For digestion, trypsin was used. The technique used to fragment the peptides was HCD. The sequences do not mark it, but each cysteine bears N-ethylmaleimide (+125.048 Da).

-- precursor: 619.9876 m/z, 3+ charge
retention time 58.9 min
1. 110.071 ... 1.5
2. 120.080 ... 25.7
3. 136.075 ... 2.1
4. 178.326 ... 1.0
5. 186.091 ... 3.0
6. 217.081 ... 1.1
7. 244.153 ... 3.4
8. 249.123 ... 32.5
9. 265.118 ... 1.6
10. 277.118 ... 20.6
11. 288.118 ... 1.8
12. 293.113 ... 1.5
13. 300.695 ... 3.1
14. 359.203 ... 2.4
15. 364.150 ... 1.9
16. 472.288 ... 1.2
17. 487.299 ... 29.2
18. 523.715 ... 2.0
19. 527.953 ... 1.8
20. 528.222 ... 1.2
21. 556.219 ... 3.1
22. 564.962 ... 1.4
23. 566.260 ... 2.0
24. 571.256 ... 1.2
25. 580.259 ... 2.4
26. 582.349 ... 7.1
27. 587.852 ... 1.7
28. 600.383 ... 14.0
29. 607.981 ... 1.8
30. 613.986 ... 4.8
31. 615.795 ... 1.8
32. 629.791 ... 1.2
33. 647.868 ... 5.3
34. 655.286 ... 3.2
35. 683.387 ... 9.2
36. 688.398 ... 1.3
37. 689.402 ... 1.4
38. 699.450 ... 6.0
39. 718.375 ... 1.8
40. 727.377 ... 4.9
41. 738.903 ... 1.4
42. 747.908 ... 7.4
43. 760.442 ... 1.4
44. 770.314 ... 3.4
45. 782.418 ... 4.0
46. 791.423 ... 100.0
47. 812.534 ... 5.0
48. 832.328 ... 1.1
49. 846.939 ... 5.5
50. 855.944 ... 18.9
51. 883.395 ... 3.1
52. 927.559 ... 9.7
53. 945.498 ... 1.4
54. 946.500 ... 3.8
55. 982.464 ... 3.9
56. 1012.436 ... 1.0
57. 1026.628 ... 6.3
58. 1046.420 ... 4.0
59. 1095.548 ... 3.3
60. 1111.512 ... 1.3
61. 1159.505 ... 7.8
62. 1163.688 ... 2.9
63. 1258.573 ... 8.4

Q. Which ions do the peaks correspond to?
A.
487.30  y4
244.15  y4 2+
600.38  y5 +L
300.70  y5 2+
699.45  y6 +V
812.53  y7 +L
927.56  y8 +D
1026.63  y9 +V
1163.69  y10 +H
582.35  y10 2+
647.87  y11 2+ +M
683.39  y12 2+ +A
747.91  y13 2+ +E
791.42  y14 2+ +S
527.95  y14 3+
855.94  y15 2+ +E
277.12  b2 +FE
364.15  b3 +S
832.33  b7
1046.42  b9 +VD
523.72  b9 2+
1159.51  b10 +L
580.26  b10 2+
1258.57  b11 +V
629.79  b11 2+
738.90  y13-H2O 2+
782.42  y14-H2O 2+
846.94  y15-H2O 2+
571.26  b10-H2O 2+
249.12  a2
613.99  precursor-H2O 3+
217.08  internal ES
288.12  internal SEA
110.07  H immonium
120.08  F immonium

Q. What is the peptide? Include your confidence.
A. {"FESEAMHVDLVLPSRK": 0.99}